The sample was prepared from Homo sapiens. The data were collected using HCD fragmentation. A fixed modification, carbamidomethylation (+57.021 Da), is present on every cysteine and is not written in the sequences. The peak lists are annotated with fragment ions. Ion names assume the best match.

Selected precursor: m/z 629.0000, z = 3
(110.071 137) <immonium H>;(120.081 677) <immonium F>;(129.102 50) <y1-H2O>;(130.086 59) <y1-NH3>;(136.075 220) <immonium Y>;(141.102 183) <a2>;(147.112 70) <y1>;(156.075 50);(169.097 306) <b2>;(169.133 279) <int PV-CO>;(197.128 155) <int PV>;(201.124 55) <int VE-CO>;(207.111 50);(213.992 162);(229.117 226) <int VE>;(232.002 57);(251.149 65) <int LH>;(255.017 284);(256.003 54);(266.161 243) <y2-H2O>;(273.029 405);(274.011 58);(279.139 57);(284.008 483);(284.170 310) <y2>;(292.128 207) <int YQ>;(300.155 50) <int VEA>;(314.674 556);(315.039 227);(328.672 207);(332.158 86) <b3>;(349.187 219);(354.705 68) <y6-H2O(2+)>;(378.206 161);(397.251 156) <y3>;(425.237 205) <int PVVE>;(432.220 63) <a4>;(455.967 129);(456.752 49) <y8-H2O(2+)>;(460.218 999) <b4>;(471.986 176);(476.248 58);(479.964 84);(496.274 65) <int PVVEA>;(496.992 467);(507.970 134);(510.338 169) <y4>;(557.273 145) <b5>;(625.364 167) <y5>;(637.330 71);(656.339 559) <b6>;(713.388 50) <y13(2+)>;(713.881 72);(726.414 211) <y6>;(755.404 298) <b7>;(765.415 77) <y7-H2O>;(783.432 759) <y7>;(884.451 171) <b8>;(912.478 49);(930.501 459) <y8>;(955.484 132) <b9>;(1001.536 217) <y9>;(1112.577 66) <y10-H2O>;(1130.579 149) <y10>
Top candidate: PAYQPVVEAFGTDILHK
Estimated confidence: 99%
Mods: none
Chemical formula: C88H133N21O25
Error: +0.0 ppm
Bonds covered: 15 of 16
Protein match: Bifunctional coenzyme A synthase (COASY, Q13057)
Location: 401-417
Order taken from the database: P1-A2